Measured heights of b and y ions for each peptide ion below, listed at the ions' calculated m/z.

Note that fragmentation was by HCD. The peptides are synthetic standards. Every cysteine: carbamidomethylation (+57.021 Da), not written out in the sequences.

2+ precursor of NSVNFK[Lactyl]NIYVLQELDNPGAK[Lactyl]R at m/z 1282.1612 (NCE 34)
175.12 283 y1
202.08 149 b2
301.15 217 b3
375.24 100 y2
415.19 123 b4
446.27 41 y3
503.29 54 y4
562.26 181 b5
600.35 756 y5
714.39 999 y6
762.38 109 b6
829.42 214 y7
876.42 60 b7
942.50 234 y8
989.51 102 b8
1071.54 254 y9
1199.60 333 y10
1312.69 718 y11
1411.75 394 y12
1574.82 633 y13
1687.90 102 y14
1801.94 189 y15

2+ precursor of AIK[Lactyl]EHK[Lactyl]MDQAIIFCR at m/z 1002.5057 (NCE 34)
175.12 999 y1
185.13 170 b2
385.24 534 b3
514.29 133 b4
651.35 545 b5
851.46 490 b6
982.50 209 b7
1097.53 396 b8
1225.59 188 b9
1296.63 313 b10
1353.67 313 y10
1409.71 155 b11

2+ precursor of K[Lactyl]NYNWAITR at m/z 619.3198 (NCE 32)
175.12 341 y1
276.17 535 y2
315.17 843 b2
389.25 300 y3
460.29 640 y4
462.24 28 y7^2
478.23 245 b3
481.74 5 b7^2
592.27 71 b4
646.37 420 y5
760.41 673 y6
778.35 26 b5
849.39 25 b6
923.47 999 y7
962.47 11 b7
1037.52 521 y8

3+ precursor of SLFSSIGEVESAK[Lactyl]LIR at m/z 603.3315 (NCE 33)
175.12 355 y1
201.12 446 b2
288.20 317 y2
301.21 37 y4^2
336.72 33 y5^2
348.19 89 b3
380.24 37 y6^2
401.29 320 y3
435.22 47 b4
444.76 8 y7^2
522.26 25 b5
601.40 434 y4
635.34 22 b6
672.44 335 y5
692.36 29 b7
759.47 999 y6
821.40 60 b8
888.51 811 y7
920.47 19 b9
987.58 262 y8
1049.52 15 b10
1116.63 71 y9
1173.65 363 y10
1207.58 5 b12
1286.73 25 y11
1373.76 15 y12
1460.80 8 y13

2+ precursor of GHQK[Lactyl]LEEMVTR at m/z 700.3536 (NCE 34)
175.12 343 y1
195.09 999 b2
276.17 67 y2
323.15 337 b3
375.24 68 y3
506.28 116 y4
523.26 139 b4
635.32 201 y5
671.84 117 y10^2
764.36 313 y6
877.44 511 y7
894.43 40 b7
1025.47 37 b8
1077.56 716 y8
1124.54 34 b9
1205.62 909 y9

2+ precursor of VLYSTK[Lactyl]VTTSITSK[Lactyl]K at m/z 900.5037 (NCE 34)
147.11 133 y1
213.16 706 b2
347.23 317 y2
376.22 75 b3
434.26 321 y3
463.26 46 b4
535.31 494 y4
648.39 58 y5
735.42 241 y6
764.42 72 b6
836.47 336 y7
937.52 999 y8
1036.59 728 y9
1236.70 222 y10
1337.75 202 y11
1424.78 290 y12
1587.85 97 y13

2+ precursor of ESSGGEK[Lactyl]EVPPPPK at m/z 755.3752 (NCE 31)
147.11 89 y1
217.08 32 b2
244.17 213 y2
304.11 6 b3
341.22 499 y3
418.16 38 b5
438.27 313 y4
482.28 53 y8^2
535.32 999 y5
536.74 7 b10^2
547.20 26 b6
634.39 99 y6
690.85 20 y13^2
747.32 26 b7
763.43 66 y7
876.36 37 b8
963.55 120 y8
975.43 15 b9
1072.48 9 b10
1092.59 41 y9
1149.61 63 y10
1169.53 18 b11
1206.64 61 y11
1266.58 12 b12
1293.67 24 y12
1363.64 3 b13

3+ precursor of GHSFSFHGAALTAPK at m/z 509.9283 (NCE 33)
147.11 408 y1
195.09 717 b2
244.17 999 y2
282.12 89 b3
315.20 136 y3
400.68 58 b7^2
416.25 80 y4
429.19 204 b4
433.25 180 y9^2
464.71 152 b9^2
500.23 306 b10^2
516.22 33 b5
529.33 33 y5
550.30 65 y11^2
556.77 39 b11^2
600.37 62 y6
623.83 74 y12^2
642.81 100 b13^2
663.29 126 b6
667.35 99 y13^2
671.41 65 y7
691.34 162 b14^2
728.43 356 y8
865.49 104 y9